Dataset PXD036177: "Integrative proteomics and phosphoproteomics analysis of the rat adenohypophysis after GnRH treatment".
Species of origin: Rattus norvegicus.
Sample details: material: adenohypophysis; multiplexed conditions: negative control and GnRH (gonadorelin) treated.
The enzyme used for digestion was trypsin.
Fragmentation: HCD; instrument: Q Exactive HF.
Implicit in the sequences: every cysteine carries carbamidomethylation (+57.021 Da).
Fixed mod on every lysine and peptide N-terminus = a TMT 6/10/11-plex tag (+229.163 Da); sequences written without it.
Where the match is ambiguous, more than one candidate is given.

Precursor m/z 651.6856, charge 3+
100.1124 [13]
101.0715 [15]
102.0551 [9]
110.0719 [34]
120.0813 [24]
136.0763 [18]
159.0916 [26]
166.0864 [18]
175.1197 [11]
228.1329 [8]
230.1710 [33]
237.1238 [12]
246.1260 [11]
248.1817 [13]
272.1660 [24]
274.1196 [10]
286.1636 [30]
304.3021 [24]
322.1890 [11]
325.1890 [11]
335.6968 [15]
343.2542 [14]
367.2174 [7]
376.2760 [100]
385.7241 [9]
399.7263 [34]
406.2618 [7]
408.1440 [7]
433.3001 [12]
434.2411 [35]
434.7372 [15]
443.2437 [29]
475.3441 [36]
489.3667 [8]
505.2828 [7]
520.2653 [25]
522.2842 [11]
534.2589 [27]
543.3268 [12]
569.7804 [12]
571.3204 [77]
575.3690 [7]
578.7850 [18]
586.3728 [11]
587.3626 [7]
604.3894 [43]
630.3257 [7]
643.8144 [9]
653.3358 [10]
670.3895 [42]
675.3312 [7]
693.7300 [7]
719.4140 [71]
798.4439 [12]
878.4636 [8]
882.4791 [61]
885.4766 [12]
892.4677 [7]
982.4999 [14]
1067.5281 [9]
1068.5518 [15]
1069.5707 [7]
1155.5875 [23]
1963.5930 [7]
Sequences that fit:
1) GFHVQSWYDEVK, probability 0.90
Molecular formula: C86[13C]8H135N19[15N]2O24
Monoisotopic mass: 1952.0198 Da
Error: +7.8 ppm
Intensity explained: 69%
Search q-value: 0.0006
Protein match: Cysteine-rich secretory protein LCCL domain containing 2 (Crispld2, A0A0G2JUW3)
Marked peaks:
100.1124 [13] <n/a>
101.0715 [15] <imm Q>
102.0551 [9] <imm E>
110.0719 [34] <imm H>
120.0813 [24] <imm F>
136.0763 [18] <imm Y>
159.0916 [26] <imm W>
166.0864 [18] <n/a>
175.1197 [11] <n/a>
228.1329 [8] <int VQ>
230.1710 [33] <whole tag>
237.1238 [12] <n/a>
246.1260 [11] <int SW-CO>
248.1817 [13] <n/a>
272.1660 [24] <n/a>
274.1196 [10] <int SW>
286.1636 [30] <b3^2>
304.3021 [24] <n/a>
322.1890 [11] <n/a>
325.1890 [11] <n/a>
335.6968 [15] <b4^2>
343.2542 [14] <n/a>
367.2174 [7] <n/a>
376.2760 [100] <y1>
385.7241 [9] <n/a>
399.7263 [34] <b5^2>
406.2618 [7] <a2>
408.1440 [7] <n/a>
433.3001 [12] <n/a>
434.2411 [35] <b6-H2O^2>
434.7372 [15] <n/a>
443.2437 [29] <b6^2>
475.3441 [36] <y2>
489.3667 [8] <n/a>
505.2828 [7] <n/a>
520.2653 [25] <n/a>
522.2842 [11] <n/a>
534.2589 [27] <n/a>
543.3268 [12] <a3>
569.7804 [12] <y7-NH3^2>
571.3204 [77] <b3>
575.3690 [7] <n/a>
578.7850 [18] <n/a>
586.3728 [11] <y3-H2O>
587.3626 [7] <y3-NH3>
604.3894 [43] <y3>
630.3257 [7] <n/a>
643.8144 [9] <n/a>
653.3358 [10] <n/a>
670.3895 [42] <b4>
675.3312 [7] <b9^2>
693.7300 [7] <n/a>
719.4140 [71] <y4>
798.4439 [12] <b5>
878.4636 [8] <n/a>
882.4791 [61] <y5>
885.4766 [12] <b6>
892.4677 [7] <n/a>
982.4999 [14] <n/a>
1067.5281 [9] <n/a>
1068.5518 [15] <y6>
1069.5707 [7] <n/a>
1155.5875 [23] <y7>
1963.5930 [7] <n/a>